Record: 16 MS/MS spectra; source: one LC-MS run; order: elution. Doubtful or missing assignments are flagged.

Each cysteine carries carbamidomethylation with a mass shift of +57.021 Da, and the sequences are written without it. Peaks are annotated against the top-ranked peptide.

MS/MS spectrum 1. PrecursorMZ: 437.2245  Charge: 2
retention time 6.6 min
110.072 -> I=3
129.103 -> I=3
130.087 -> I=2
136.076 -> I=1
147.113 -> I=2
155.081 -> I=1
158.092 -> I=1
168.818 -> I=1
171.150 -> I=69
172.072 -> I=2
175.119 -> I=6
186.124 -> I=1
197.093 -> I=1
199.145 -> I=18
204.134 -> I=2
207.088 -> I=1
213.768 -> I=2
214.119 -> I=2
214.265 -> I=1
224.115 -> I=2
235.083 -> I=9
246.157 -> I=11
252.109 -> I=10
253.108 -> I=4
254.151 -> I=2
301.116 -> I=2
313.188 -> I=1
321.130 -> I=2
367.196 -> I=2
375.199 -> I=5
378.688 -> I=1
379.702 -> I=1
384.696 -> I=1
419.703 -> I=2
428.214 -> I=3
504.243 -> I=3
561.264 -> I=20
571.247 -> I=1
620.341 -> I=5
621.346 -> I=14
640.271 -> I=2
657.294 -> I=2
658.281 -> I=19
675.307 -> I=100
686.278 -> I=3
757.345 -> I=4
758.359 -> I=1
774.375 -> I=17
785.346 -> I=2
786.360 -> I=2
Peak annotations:
* 175.12 = y1
* 246.16 = y2
* 375.20 = y3
* 504.24 = y4
* 561.26 = y5
* 675.31 = y6
* 774.38 = y7
* 199.15 = b2
* 313.19 = b3
* 158.09 = y1-NH3
* 657.29 = y6-H2O
* 658.28 = y6-NH3
* 757.35 = y7-NH3
* 378.69 = y7-H2O++
* 171.15 = a2
* 172.07 = internal NG
* 186.12 = internal VN-CO
* 214.12 = internal VN
* 301.12 = internal NGE
Best match: VVNGEEAR - 90%

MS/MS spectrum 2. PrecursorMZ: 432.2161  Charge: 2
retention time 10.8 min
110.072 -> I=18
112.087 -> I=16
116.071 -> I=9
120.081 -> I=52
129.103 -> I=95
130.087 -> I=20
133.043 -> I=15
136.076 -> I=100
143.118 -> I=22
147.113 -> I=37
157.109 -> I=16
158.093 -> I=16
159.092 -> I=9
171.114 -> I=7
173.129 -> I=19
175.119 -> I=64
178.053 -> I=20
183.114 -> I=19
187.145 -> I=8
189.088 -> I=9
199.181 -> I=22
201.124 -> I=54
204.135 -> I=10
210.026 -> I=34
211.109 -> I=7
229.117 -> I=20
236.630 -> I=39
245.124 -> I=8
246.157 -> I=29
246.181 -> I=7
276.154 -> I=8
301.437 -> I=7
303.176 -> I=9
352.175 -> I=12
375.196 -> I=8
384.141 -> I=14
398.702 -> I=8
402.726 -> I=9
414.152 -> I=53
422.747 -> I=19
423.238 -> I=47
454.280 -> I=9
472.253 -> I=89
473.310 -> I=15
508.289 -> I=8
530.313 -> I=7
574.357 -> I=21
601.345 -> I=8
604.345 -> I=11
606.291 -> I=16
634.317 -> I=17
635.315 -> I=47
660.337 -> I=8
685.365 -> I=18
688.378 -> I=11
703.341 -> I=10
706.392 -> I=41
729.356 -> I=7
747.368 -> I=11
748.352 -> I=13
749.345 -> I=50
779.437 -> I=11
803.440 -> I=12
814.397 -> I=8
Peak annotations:
* 175.12 = y1
* 246.16 = y2
* 375.20 = y3
* 472.25 = y4
* 236.63 = y4++
* 635.32 = y5
* 229.12 = b2
* 157.11 = y1-H2O
* 158.09 = y1-NH3
* 211.11 = b2-H2O
* 201.12 = a2
* 112.09 = R-NH3 immonium
* 136.08 = Y immonium
Best match: EVYPEAR - 85%

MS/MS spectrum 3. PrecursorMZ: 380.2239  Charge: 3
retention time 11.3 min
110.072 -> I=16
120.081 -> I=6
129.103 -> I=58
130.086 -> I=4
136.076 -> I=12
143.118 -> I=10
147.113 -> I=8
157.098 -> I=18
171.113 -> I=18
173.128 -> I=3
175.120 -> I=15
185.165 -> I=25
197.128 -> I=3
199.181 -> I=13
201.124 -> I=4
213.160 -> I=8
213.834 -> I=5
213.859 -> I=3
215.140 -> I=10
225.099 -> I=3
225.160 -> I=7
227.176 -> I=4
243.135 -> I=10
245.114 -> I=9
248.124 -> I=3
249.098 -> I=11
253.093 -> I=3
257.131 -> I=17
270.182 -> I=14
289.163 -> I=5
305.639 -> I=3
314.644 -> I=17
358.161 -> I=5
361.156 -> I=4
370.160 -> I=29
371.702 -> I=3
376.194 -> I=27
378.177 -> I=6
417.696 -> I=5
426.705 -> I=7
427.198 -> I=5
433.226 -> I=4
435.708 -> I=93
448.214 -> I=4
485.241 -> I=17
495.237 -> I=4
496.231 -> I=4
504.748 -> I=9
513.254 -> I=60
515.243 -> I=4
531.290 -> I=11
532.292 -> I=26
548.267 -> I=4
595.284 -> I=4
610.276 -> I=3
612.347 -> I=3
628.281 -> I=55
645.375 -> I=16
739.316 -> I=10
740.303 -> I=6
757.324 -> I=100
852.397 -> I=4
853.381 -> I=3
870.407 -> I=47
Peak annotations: none
Best match: no peptide assigned
Part of the spectrum fits: LGVIEDHSNR (3+), giving b2 171.11, y1 175.12, b3 270.18, y2 289.16, y3 376.19, y4 513.25, y5 628.28, y6 757.32, y7 870.41

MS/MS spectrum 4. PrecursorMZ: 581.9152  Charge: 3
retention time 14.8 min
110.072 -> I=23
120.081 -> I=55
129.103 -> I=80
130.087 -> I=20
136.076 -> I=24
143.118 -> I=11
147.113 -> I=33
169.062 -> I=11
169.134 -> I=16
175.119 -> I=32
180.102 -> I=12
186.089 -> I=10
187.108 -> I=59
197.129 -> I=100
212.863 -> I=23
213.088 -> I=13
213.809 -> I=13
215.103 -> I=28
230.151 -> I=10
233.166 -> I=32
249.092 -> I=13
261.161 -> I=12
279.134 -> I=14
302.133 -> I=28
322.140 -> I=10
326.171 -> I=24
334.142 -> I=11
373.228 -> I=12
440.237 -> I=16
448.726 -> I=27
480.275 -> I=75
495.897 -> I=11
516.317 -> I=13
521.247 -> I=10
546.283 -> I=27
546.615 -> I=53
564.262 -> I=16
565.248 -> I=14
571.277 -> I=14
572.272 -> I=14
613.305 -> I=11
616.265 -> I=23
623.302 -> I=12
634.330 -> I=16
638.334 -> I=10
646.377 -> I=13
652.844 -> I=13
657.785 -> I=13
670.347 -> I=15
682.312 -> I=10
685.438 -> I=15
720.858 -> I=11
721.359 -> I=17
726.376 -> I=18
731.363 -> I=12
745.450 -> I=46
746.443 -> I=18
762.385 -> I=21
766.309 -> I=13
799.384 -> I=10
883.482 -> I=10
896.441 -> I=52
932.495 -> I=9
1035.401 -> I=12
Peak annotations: none
Best match: not identified

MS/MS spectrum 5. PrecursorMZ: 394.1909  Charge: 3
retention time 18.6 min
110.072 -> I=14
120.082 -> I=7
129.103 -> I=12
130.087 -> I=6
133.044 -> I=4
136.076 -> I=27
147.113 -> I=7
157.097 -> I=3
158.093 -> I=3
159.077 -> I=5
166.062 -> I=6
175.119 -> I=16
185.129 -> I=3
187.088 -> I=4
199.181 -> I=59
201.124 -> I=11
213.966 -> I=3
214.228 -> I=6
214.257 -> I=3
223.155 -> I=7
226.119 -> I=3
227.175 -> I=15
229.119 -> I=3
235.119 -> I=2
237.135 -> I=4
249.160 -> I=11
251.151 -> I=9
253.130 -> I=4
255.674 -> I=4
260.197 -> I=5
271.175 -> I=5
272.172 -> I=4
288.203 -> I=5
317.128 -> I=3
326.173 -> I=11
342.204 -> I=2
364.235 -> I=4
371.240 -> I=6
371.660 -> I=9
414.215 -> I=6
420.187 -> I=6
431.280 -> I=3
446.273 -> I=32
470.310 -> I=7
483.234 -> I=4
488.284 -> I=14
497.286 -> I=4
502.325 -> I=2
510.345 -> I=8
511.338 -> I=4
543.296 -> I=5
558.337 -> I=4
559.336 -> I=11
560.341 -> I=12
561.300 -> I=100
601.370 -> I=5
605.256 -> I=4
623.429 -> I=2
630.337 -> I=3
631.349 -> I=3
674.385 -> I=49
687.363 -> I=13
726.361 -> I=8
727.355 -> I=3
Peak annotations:
* 175.12 = y1
* 605.26 = y5
* 371.66 = y6++
* 420.19 = y7++
* 229.12 = b2
* 342.20 = b3
* 158.09 = y1-NH3
* 201.12 = a2
* 110.07 = H immonium
Best match: DLLPHEDGER - 70%

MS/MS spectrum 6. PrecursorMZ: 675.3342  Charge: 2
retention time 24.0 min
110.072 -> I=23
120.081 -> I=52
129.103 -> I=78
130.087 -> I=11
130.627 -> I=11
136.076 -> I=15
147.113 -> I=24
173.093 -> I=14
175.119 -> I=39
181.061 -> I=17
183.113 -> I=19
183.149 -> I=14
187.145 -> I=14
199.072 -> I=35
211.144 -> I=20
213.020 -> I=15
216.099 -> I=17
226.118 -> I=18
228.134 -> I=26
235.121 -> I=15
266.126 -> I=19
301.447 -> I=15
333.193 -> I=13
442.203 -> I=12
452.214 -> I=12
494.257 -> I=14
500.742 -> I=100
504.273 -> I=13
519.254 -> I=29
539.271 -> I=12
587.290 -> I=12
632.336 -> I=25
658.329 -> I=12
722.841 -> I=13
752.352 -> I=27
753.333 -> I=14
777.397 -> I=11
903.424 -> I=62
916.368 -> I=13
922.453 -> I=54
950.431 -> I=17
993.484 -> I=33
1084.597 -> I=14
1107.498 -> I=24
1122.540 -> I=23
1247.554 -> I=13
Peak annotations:
* 175.12 = y1
* 752.35 = y5
* 922.45 = y7
* 993.48 = y8
* 1122.54 = y9
* 228.13 = b2
* 110.07 = H immonium
* 136.08 = Y immonium
Best match: INEAGLNYYHR - 80%

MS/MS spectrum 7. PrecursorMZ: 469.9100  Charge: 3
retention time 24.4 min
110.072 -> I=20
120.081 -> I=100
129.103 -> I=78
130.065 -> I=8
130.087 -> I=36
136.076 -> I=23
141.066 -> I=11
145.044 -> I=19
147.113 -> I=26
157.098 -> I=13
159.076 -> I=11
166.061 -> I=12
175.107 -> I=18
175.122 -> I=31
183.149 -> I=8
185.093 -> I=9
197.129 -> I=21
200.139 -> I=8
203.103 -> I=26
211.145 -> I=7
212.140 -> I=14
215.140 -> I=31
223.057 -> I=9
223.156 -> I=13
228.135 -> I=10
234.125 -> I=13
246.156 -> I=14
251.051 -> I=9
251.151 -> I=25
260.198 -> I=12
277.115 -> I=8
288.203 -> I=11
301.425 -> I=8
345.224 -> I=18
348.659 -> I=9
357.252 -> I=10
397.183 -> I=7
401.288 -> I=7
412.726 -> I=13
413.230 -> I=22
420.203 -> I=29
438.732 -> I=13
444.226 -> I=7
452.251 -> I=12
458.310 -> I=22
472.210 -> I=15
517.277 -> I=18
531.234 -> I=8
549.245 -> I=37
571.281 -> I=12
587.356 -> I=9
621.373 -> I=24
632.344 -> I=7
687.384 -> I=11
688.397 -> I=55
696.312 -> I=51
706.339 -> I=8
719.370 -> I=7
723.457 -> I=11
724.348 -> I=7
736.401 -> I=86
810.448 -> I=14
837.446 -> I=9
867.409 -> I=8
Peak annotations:
* 175.12 = y1
* 472.21 = y3
* 571.28 = y4
* 251.15 = b2
* 724.35 = b7
* 837.45 = b8
* 706.34 = b7-H2O
* 223.16 = a2
* 110.07 = H immonium
Best match: LHASVESLVCHR - 55%

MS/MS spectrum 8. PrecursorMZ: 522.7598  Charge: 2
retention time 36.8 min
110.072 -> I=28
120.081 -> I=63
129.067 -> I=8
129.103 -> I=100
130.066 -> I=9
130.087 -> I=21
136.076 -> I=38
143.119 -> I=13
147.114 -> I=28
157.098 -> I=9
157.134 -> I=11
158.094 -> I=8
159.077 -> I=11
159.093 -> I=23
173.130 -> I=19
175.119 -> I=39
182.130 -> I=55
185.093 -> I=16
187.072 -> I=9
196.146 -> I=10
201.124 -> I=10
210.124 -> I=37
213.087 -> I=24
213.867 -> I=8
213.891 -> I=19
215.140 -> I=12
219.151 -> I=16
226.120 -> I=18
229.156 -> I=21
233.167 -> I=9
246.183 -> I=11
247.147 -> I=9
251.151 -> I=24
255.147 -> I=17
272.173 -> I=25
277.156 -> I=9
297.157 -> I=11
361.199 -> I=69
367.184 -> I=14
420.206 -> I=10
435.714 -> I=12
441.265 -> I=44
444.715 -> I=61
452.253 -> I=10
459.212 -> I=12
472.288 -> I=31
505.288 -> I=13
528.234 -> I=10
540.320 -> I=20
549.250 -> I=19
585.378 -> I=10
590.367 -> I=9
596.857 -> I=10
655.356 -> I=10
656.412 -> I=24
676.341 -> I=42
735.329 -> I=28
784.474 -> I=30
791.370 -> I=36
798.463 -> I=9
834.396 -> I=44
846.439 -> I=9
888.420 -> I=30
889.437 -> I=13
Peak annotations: none
Best match: unknown

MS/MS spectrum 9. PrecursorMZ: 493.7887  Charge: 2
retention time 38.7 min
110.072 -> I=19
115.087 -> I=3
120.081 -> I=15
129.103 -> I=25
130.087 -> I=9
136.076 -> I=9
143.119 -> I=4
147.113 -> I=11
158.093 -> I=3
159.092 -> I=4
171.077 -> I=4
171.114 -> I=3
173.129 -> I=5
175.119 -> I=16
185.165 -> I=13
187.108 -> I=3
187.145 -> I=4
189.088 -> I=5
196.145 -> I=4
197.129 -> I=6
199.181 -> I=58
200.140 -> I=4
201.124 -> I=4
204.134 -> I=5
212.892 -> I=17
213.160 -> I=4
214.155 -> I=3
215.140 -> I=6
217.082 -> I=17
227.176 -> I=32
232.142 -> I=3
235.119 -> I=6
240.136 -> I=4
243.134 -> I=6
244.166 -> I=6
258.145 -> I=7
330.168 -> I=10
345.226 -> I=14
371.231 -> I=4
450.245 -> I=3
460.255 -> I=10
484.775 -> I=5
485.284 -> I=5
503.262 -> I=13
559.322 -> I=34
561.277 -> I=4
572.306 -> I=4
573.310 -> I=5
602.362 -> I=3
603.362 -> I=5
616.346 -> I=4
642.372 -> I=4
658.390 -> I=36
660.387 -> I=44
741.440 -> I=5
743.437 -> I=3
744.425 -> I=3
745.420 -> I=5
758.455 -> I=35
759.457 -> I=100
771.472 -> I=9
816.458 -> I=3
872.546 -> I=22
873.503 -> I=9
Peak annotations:
* 147.11 = y1
* 503.26 = y4
* 616.35 = y5
* 816.46 = y7
* 873.50 = y8
* 171.11 = b2
* 258.15 = b3
* 371.23 = b4
* 129.10 = y1-H2O
* 130.09 = y1-NH3
* 240.14 = b3-H2O
* 143.12 = a2
* 484.78 = precursor-H2O++
* 485.28 = precursor-NH3++
Best match: IGSLLPMQK - 85%
Probable second peptide in the scan: TDIVVDIGR (2+), giving y1 175.12, b2 217.08, y2 232.14, b3 330.17, y3 345.23, y4 460.26, y5 559.32, y6 658.39, y7 771.47

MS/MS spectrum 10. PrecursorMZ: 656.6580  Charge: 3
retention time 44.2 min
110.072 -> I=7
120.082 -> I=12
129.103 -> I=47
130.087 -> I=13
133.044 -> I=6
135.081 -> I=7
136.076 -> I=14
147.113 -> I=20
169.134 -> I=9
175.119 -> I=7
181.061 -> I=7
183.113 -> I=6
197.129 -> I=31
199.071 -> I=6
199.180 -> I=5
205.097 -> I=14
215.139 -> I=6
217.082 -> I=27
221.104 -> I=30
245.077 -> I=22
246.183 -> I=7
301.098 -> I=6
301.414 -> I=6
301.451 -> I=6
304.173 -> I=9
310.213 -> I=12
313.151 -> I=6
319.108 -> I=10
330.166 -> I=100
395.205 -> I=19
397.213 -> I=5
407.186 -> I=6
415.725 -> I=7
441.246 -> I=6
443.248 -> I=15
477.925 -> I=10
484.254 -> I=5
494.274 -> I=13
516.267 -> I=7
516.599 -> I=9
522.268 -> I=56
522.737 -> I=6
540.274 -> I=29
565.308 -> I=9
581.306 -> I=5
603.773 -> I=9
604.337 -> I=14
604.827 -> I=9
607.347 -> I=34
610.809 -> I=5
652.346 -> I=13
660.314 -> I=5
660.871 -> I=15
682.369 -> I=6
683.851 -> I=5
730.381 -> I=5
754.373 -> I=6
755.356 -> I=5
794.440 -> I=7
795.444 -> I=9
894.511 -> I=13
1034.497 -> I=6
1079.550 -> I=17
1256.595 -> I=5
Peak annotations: none
Best match: unidentified

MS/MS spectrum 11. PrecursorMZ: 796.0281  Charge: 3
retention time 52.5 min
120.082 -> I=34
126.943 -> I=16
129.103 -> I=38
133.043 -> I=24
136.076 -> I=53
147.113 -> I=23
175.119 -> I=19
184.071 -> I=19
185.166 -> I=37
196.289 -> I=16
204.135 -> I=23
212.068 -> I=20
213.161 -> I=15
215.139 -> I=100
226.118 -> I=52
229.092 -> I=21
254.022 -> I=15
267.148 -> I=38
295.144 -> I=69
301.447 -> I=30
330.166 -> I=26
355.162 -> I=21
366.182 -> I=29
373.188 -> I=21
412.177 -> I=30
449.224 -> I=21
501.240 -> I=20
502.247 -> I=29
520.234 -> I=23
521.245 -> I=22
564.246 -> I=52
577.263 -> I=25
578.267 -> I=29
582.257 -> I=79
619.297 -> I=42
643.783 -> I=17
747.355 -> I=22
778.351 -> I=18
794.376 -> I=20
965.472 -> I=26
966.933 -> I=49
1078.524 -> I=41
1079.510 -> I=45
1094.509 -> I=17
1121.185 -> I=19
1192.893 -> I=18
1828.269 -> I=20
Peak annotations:
* 175.12 = y1
* 619.30 = y5
* 747.36 = y6
* 965.47 = y8
* 1094.51 = y9
* 794.38 = y13++
* 966.93 = y16++
* 1079.51 = y18++
* 229.09 = b2
* 212.07 = b2-NH3
* 120.08 = F immonium
* 133.04 = C(cam) immonium
Best match: NNPQPTM[Oxidation]HDIQEAFQGNLCR - 90%

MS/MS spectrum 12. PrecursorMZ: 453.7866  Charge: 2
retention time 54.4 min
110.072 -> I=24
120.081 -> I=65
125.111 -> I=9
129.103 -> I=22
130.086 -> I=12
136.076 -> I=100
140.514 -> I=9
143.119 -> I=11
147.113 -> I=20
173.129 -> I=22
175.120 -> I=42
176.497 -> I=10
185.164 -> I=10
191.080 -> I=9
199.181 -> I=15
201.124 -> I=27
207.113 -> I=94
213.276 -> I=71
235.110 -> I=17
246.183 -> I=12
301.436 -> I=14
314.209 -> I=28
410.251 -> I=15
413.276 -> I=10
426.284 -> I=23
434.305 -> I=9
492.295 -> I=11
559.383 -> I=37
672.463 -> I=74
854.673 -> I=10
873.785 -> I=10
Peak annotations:
* 147.11 = y1
* 246.18 = y2
* 559.38 = y5
* 672.46 = y6
* 235.11 = b2
* 129.10 = y1-H2O
* 130.09 = y1-NH3
* 207.11 = a2
* 173.13 = internal IS-CO
* 201.12 = internal IS
* 314.21 = internal ISL
* 413.28 = internal SLLV
* 136.08 = Y immonium
Best match: AYISLLVK - 70%

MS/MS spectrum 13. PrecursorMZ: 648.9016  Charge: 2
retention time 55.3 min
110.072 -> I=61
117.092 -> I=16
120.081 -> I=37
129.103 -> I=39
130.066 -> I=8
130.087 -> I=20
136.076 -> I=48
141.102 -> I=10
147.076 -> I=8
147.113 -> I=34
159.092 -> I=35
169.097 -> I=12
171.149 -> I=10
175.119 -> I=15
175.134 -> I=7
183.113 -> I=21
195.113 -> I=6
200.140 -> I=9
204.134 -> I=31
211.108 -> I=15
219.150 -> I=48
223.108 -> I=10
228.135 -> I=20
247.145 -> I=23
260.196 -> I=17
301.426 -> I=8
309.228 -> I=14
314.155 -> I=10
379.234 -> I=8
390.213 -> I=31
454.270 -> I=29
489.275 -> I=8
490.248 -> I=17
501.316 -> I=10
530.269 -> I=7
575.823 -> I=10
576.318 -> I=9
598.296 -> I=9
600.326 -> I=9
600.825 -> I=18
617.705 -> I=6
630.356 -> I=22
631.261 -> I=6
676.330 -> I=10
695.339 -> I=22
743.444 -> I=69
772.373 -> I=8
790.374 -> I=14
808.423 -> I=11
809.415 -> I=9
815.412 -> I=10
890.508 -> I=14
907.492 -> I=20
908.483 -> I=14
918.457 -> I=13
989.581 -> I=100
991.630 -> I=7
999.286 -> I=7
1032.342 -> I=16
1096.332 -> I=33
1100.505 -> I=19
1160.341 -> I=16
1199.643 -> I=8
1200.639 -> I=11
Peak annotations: none
Best match: no confident match

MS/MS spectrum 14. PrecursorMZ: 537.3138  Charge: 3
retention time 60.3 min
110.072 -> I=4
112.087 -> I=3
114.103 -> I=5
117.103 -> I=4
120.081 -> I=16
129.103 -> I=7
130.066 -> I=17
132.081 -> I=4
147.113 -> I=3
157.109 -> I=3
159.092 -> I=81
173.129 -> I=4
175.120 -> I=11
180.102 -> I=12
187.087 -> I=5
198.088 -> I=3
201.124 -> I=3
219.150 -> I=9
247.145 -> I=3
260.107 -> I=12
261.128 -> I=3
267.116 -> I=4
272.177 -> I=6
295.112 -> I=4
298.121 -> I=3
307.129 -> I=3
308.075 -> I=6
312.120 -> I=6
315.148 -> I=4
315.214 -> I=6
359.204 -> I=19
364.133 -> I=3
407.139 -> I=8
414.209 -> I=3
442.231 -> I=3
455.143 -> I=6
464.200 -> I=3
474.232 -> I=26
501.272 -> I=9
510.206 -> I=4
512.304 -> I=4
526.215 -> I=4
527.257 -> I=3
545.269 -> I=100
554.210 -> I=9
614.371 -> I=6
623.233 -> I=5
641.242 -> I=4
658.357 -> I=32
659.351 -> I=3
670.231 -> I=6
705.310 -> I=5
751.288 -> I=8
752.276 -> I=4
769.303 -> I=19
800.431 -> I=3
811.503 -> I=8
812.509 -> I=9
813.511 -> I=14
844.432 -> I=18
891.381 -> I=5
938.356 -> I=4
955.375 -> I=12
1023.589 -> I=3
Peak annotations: none
Best match: no reliable match

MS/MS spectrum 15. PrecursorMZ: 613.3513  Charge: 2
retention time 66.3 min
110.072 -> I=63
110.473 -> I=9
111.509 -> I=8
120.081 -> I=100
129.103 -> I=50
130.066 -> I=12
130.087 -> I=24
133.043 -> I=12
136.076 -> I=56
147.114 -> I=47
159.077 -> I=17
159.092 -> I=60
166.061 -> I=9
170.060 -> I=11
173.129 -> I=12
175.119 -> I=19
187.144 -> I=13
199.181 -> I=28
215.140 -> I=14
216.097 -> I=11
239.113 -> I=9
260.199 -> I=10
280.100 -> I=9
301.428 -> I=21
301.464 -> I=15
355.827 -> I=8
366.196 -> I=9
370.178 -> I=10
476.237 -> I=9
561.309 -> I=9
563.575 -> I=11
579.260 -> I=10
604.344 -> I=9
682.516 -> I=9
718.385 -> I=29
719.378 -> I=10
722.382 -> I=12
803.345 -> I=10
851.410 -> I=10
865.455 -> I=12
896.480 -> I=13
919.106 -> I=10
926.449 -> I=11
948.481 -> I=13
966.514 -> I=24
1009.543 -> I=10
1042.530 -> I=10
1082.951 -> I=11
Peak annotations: none
Best match: unassigned

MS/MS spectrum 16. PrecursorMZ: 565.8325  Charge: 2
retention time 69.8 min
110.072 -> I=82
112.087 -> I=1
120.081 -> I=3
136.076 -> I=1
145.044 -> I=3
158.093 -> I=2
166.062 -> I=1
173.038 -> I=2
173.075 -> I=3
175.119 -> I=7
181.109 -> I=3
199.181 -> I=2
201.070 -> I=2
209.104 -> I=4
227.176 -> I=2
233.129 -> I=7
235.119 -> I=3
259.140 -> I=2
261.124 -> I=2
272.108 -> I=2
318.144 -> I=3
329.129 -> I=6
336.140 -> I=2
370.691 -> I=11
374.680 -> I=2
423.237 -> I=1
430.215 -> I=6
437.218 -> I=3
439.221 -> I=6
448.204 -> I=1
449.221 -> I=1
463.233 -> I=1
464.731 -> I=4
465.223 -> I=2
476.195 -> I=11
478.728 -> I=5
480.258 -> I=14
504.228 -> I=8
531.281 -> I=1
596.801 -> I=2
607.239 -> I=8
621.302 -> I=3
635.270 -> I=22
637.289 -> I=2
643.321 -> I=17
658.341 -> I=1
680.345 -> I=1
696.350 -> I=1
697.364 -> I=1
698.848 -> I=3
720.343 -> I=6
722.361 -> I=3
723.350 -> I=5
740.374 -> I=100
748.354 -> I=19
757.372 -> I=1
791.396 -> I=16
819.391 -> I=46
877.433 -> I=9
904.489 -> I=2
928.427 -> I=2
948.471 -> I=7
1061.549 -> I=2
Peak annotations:
* 175.12 = y1
* 791.40 = y6
* 904.49 = y7
* 227.18 = b2
* 158.09 = y1-NH3
* 259.14 = y2-NH3
* 199.18 = a2
* 112.09 = R-NH3 immonium
Best match: LLLSWLETR - 35%

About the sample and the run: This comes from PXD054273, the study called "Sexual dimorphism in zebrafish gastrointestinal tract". Sample organism: Danio rerio. The sample: material: gastrointestinal tract. The digestion used trypsin. Which instrument and fragmentation? Q Exactive HF and HCD.